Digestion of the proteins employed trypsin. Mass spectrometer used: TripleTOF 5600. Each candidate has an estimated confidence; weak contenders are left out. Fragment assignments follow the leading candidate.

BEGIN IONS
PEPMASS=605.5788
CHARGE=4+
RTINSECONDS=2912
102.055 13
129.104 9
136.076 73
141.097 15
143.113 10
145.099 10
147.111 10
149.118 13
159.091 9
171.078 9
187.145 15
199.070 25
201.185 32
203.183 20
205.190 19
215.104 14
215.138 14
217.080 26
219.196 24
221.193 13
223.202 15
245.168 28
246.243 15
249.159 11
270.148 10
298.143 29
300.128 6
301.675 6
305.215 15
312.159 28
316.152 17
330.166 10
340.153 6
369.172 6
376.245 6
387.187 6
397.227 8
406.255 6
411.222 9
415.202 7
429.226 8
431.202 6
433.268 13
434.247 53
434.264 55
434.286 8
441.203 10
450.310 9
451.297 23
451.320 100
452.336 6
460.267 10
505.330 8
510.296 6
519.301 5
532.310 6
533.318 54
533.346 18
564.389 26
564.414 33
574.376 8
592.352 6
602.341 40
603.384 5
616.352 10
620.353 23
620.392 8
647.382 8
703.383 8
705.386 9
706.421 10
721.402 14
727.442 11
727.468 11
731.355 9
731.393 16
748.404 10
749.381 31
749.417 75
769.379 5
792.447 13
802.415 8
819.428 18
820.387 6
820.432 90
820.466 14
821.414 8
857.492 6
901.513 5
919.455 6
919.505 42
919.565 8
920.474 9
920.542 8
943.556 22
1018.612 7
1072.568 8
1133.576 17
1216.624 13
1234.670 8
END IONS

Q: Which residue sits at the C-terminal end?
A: Residue: lysine (K).

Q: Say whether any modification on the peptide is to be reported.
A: Yes, specifically an iTRAQ 8-plex tag on the N-terminus and an iTRAQ 8-plex tag on K16.

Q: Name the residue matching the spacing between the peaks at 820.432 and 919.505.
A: Gap: 99.073 | Match: valine (V) | Residue mass: 99.068

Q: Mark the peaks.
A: 451.320 -> y1 | 727.468 -> y3 | 943.556 -> y5 | 1072.568 -> y6 | 434.247 -> b1 | 533.318 -> b2 | 620.353 -> b3 | 820.432 -> b5 | 919.505 -> b6 | 1234.670 -> b9 | 434.286 -> y1-17 | 602.341 -> b3-18 | 731.393 -> b4-18 | 802.415 -> b5-18 | 1216.624 -> b9-18 | 406.255 -> a1 | 505.330 -> a2 | 592.352 -> a3 | 316.152 -> internal VSE | 330.166 -> internal DTL | 387.187 -> internal VSEA | 102.055 -> imm E | 136.076 -> imm Y

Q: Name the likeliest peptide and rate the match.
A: (itraq8)-EVSEAVVDTLESEYLK(itraq8), probability 99%

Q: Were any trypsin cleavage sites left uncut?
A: It has none.

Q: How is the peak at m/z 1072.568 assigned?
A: Peak at m/z 1072.568, assigned y6: the last 6 residues (ESEYLK), charge 1+.

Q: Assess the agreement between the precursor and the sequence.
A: The calculated m/z is 605.5821, so the error is -5.4 ppm.